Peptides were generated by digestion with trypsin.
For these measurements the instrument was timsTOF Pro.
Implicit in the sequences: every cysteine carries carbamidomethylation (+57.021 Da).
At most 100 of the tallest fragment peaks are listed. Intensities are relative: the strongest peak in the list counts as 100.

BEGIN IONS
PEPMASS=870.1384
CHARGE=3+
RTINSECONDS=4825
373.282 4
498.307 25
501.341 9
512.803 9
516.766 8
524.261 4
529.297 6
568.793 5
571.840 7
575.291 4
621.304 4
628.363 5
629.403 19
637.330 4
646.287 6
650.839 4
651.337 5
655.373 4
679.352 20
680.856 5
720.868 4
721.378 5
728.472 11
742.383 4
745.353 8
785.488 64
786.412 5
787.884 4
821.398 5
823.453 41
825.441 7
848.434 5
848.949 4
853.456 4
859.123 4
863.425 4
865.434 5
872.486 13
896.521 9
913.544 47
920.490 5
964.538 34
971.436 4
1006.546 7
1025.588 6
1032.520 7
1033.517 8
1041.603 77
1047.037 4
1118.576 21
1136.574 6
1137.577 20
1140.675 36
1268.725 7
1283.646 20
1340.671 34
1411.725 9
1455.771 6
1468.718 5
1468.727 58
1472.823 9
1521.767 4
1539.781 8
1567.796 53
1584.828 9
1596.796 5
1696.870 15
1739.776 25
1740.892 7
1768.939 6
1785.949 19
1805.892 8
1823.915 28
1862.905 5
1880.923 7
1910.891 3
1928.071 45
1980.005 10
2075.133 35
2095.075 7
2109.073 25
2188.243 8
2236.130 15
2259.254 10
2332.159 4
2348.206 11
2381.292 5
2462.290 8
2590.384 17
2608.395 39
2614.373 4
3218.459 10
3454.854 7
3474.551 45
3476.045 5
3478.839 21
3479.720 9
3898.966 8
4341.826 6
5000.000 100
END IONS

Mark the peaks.
ion	m/z
y6	728.472
y7	785.488
y8	913.544
y9	1041.603
y10	1140.675
y11	1268.725
y13	1472.823
y16	1785.949
b4	498.307
b7	823.453
b8	920.490
b10	1136.574
b10++	568.793
b11	1283.646
b12	1340.671
b13	1468.727
b14	1567.796
b15++	848.434
b16	1823.915
b17	1880.923
b22	2462.290
y8-NH3	896.521
y14-NH3	1584.828
y16-NH3	1768.939
y19-H2O++	1047.037
b10-H2O	1118.576
b16-H2O	1805.892
b17-H2O	1862.905
precursor	2608.395
int(PSEFGQ)	646.287

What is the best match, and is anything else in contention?
VELRPPMPSEFGQVQQGLQQIVK
How sure: 99%